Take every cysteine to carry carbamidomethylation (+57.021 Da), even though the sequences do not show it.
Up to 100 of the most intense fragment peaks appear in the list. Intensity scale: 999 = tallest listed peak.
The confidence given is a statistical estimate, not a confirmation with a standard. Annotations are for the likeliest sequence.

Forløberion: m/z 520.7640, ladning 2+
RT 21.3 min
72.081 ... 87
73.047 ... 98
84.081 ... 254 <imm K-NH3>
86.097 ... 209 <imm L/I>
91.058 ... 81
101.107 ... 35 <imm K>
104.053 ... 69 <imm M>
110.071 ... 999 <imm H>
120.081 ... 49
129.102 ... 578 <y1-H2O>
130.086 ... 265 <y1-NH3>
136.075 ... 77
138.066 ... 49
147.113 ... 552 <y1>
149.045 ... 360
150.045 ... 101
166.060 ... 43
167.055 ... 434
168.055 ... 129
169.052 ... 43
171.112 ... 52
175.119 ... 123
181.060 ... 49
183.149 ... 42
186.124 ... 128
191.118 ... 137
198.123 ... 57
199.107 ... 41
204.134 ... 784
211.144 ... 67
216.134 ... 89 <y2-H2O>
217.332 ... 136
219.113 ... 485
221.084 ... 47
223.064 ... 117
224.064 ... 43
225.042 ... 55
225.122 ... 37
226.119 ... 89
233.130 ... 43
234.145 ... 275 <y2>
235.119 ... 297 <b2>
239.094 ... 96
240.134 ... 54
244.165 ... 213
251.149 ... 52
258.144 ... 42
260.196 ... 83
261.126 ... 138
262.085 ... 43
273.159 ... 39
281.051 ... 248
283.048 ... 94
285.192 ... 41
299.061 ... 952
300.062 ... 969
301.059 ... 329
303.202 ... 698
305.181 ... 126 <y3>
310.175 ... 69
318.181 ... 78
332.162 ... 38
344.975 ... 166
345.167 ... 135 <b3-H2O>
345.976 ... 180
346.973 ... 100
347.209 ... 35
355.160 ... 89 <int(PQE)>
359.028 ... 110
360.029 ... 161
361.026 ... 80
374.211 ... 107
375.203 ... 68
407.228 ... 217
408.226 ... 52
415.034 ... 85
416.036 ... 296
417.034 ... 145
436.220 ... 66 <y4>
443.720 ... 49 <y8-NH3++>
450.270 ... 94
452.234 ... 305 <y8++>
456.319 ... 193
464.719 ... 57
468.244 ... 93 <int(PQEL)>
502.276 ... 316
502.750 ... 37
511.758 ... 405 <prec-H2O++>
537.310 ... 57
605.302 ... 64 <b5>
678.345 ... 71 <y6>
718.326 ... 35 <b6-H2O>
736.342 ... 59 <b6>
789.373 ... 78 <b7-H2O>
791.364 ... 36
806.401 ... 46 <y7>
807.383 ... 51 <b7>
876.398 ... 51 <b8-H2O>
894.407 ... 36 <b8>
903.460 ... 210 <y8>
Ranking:
  HPQELMASK [99%]
Molecular formula: C44H73N13O14S; Calculated mass: 1039.5121 Da; Error: +1.3 ppm; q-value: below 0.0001; Residues whose order the peaks leave open: E4-L5

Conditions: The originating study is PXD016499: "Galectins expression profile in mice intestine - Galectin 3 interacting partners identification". The specimen is from Mus musculus. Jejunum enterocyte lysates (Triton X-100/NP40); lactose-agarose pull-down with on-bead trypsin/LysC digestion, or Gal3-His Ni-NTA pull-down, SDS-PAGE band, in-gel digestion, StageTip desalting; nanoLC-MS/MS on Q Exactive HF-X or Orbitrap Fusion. Sample details: strain: C57BL/6; material: jejunum enterocytes. Protease for the digest: trypsin. Tandem mass spectra were obtained by HCD.